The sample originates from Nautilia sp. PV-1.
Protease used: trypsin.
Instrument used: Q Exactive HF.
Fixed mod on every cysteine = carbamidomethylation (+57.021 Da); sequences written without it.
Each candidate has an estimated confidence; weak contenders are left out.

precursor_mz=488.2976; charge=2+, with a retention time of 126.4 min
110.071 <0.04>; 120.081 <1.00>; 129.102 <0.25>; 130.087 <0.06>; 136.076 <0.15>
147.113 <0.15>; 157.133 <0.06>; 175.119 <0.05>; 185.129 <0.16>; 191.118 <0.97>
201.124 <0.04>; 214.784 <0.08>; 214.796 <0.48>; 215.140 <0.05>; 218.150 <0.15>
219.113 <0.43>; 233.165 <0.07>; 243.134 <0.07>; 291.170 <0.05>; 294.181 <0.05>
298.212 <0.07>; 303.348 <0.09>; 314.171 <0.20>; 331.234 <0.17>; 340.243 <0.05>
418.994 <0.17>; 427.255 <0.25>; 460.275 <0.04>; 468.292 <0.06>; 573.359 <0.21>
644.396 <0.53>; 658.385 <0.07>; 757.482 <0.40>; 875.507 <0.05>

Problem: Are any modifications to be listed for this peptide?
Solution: None.

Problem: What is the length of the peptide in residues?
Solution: It contains 9 residues.

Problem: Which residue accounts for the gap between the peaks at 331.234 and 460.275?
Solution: That is a gap of 129.041, so it matches glutamate (E) (residue mass 129.043).

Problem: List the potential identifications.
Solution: AFLALEIAK (confidence 99%)

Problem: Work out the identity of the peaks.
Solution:
mz,ion
120.081,immonium F
129.102,y1-18
130.087,y1-17
147.113,y1
157.133,int. LA-28
185.129,int. LA
191.118,a2
201.124,y2-17
215.140,int. LE-28
218.150,y2
219.113,b2
243.134,int. LE
298.212,int. LAL
314.171,int. ALE
331.234,y3
427.255,int. LALE
460.275,y4
573.359,y5
644.396,y6
757.482,y7

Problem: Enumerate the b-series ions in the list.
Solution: b2.

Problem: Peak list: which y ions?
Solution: y1, y2, y3, y4, y5, y6 and y7.